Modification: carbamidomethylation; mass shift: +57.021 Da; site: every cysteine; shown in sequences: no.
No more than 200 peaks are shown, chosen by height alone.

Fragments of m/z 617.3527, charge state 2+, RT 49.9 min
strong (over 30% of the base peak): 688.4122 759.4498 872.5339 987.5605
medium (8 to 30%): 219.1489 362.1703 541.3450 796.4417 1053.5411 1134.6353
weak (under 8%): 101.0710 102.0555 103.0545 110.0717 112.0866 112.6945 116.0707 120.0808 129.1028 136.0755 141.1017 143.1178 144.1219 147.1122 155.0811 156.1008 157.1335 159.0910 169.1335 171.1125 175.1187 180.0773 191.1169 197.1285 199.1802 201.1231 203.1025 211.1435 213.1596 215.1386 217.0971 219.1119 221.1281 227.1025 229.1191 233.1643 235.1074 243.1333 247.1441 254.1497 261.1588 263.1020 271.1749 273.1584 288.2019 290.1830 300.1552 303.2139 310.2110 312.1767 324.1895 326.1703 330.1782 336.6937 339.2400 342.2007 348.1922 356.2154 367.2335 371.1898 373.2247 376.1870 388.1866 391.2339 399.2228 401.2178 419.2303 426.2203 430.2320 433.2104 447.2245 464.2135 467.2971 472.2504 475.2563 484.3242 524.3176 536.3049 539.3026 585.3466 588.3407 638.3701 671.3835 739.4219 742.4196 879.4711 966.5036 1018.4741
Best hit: VFDLAFGPVIR (prob. 0.99)
Elemental formula: C60H92N14O14 | Theoretical neutral mass: 1232.6917 Da | Error: -0.7 ppm | Bonds covered: 9 of 10 | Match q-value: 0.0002 | Protein match: Cytochrome b-c1 complex subunit 7 (PPAR00522_LOCUS2184, A0A6U0U149) | Neutral mass: 1232.691 Da | Order not fixed by the main ion series: P8-V9
Fragment matches:
y9 987.5605
y7 759.4498
y6 688.4122
y8 872.5339
y5 541.3450
y10 1134.6353
b3 362.1703
a2 219.1489
y4 484.3242
int(DL-28) 201.1231
F immonium 120.0808
y5-17 524.3176
int(FDL) 376.1870
b2 247.1441
y1 175.1187
y6-17 671.3835
int(DL) 229.1191
int(DLA) 300.1552
y4-17 467.2971
int(FDLA) 447.2245
int(FD) 263.1020
int(FGPV) 401.2178
y7-17 742.4196
y5(2+) 271.1749
b4 475.2563
int(PV) 197.1285
int(GPV) 254.1497
int(PV-28) 169.1335
int(PVI) 310.2110
int(FD-28) 235.1074
int(GPVI) 367.2335
int(GP) 155.0811
int(AF-28) 191.1169
y2 288.2019
int(AF) 219.1119
int(VI) 213.1596
R-17 immonium 112.0866

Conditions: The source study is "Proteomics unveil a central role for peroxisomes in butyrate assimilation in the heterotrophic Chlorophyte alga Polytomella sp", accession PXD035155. This one is from Polytomella sp. SAG 198.80. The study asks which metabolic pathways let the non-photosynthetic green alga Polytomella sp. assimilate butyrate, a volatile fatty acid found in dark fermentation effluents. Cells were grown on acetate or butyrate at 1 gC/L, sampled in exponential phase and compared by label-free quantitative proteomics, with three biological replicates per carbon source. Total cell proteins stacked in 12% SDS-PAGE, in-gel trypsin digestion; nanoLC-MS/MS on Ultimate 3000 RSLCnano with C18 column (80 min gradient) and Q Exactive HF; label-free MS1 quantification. Sample conditions: strain: SAG 198.80; material: cells; medium: HAP medium with acetate (1 gC/L); time: exponential growth phase. The digesting enzyme was trypsin. Mass spectrometer: Q Exactive HF.